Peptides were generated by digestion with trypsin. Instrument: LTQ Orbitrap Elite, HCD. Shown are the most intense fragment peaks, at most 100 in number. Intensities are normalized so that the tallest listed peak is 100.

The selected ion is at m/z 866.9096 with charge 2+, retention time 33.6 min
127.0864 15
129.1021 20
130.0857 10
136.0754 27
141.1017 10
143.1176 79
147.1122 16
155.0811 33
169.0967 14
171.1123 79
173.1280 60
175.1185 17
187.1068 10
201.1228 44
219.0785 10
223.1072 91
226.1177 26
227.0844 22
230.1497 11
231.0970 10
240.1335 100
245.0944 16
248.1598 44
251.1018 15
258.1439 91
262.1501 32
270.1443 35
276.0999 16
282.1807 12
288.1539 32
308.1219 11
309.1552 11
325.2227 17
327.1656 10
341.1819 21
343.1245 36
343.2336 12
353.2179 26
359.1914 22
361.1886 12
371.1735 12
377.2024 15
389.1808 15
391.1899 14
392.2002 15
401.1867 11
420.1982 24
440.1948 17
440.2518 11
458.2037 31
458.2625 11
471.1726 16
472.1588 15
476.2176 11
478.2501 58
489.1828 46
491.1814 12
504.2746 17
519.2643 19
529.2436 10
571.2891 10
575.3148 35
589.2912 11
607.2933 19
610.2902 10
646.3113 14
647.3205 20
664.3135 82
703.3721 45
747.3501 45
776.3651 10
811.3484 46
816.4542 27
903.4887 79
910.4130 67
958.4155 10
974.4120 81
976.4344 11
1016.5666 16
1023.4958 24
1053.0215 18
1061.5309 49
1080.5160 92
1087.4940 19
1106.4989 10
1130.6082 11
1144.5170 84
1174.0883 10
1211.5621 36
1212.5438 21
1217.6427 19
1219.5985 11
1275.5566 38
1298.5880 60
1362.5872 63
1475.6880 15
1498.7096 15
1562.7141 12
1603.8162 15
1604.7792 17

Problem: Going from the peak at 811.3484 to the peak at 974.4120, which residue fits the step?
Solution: The gap equals 163.0636 and corresponds to tyrosine (Y), which has a residue mass of 163.0633.

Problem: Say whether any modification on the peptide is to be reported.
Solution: Yes, the peptide is modified: oxidation on M10.

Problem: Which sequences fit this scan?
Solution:
* AVSLSMGLYM(ox)GETETK | very high

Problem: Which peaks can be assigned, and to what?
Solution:
ion	m/z
y1-H2O	129.1021
y1-NH3	130.0857
immonium Y	136.0754
a2	143.1176
y1	147.1122
b2	171.1123
a3	230.1497
b3-H2O	240.1335
y2	248.1598
b3	258.1439
int SLS-H2O	270.1443
int SMG	276.0999
int SLS	288.1539
b4-H2O	353.2179
y3-H2O	359.1914
y3	377.2024
b5-H2O	440.2518
b5	458.2625
y4	478.2501
b6-H2O	571.2891
y5	607.2933
y6	664.3135
y7-CH4SO	747.3501
y7	811.3484
y8-CH4SO	910.4130
y8	974.4120
y9-CH4SO	1023.4958
y10-CH4SO	1080.5160
y9	1087.4940
y10	1144.5170
y11-CH4SO	1211.5621
y11	1275.5566
y12-CH4SO	1298.5880
y12	1362.5872
y14-CH4SO	1498.7096
y14	1562.7141

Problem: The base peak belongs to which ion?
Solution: m/z 240.1335 is identified as b3-H2O, representing the first 3 residues (AVS), charge 1+ after loss of water.

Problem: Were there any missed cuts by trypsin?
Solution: Count: 0.

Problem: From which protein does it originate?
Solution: Glucocorticoid receptor (NR3C1, P04150), residues 81 to 96.

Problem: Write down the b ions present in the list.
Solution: b2, b3 and b5.